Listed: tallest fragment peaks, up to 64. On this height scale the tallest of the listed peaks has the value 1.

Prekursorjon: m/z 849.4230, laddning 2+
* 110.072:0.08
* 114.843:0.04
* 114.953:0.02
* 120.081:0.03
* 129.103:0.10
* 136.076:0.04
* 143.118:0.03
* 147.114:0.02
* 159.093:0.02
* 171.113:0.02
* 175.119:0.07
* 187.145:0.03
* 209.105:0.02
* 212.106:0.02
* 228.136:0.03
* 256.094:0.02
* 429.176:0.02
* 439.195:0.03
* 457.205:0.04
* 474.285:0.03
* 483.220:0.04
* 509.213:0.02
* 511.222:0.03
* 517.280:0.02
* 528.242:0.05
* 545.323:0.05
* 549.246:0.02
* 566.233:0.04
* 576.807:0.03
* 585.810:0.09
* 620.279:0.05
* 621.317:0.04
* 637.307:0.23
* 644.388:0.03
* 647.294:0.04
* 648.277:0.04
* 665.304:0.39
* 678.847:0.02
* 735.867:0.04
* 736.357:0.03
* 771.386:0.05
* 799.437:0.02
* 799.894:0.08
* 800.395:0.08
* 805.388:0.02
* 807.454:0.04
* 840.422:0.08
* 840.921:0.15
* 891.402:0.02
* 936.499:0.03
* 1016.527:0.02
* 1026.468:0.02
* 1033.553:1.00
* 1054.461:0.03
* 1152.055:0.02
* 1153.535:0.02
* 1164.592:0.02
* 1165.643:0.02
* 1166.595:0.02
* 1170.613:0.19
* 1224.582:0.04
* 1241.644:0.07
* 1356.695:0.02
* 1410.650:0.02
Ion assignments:
175.119,y1
474.285,y3
545.323,y4
644.388,y5
807.454,y6
936.499,y7
1033.553,y8
517.280,y8^2+
1170.613,y9
585.810,y9^2+
1241.644,y10
621.317,y10^2+
1356.695,y11
678.847,y11^2+
735.867,y12^2+
771.386,y13^2+
799.894,y14^2+
228.136,b3
457.205,b5
528.242,b6
665.304,b7
891.402,b9
1054.461,b10
1153.535,b11
1224.582,b12
1410.650,b13
1016.527,y8-NH3
576.807,y9-H2O^2+
439.195,b5-H2O
511.222,b6-NH3
647.294,b7-H2O
648.277,b7-NH3
129.103,a2
637.307,a7
1026.468,a10
840.422,precursor-H2O^2+
840.921,precursor-NH3^2+
143.118,internal VA-CO
171.113,internal VA
209.105,internal AH
110.072,imm. H
136.076,imm. Y
159.093,imm. W
800.395,y14^2+ 13C
Peptide matches: {"VGANDAHPEYVAWLR": "90%"}
PTMs: none
Formula: C77H112N22O22
Precursor error: -0.4 ppm
Observed mass: 1696.831 Da

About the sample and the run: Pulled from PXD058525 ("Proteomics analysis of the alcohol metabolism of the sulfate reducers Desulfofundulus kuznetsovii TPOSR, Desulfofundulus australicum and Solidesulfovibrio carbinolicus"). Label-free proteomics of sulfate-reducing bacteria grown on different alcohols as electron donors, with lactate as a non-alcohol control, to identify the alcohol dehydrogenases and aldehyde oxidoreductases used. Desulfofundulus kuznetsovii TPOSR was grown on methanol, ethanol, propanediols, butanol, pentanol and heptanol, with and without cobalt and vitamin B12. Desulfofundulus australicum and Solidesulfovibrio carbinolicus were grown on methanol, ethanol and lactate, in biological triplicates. Mid-exponential cells pelleted, sonicated, reduced (DTT), urea-denatured, acrylamide-alkylated, protein aggregation capture on magnetic beads, on-bead trypsin digestion, C8 cleanup; label-free nLC-MS/MS on Orbitrap Exploris 480. Sample conditions: material: cells; genotype: wild type; treatment: electron donor: methanol; dose: 20 mM; medium: sulfate basal medium with cobalt and vitamin B12; time: mid-exponential phase. The proteins had been digested by trypsin. Spectra were recorded on Orbitrap Exploris 480 using HCD fragmentation.